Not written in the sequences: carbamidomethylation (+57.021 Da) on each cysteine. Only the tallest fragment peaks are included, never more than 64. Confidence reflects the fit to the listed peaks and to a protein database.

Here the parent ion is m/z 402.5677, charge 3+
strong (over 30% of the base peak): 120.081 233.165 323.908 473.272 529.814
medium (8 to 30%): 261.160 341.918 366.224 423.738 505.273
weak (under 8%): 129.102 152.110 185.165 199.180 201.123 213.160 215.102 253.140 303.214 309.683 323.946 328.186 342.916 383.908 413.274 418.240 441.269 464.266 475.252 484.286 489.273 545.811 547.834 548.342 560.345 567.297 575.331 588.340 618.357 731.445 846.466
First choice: FLVDLLSDRK
ID confidence: 99%
Formula: C55H92N14O16
Monoisotopic mass: 1204.6816 Da
Share of listed intensity explained: 84%
Neutral mass: 1204.681 Da
Interpreted peaks:
* 120.08 = imm. F
* 129.10 = y1-H2O
* 152.11 = y2^2
* 185.17 = internal LV-CO
* 201.12 = internal LS
* 213.16 = internal LV
* 215.10 = internal VD
* 233.17 = a2
* 253.14 = y4^2
* 261.16 = b2
* 303.21 = y2
* 309.68 = y5^2
* 328.19 = internal LVD
* 366.22 = y6^2
* 418.24 = y3
* 423.74 = y7^2
* 441.27 = internal LVDL
* 464.27 = y8-H2O^2
* 473.27 = y8^2
* 475.25 = b4
* 505.27 = y4
* 529.81 = y9^2
* 560.35 = a5
* 588.34 = b5
* 618.36 = y5
* 731.45 = y6
* 846.47 = y7

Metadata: Recorded for this sample: run type: standard. Fragmentation | HCD. The sample consists of synthetic peptides.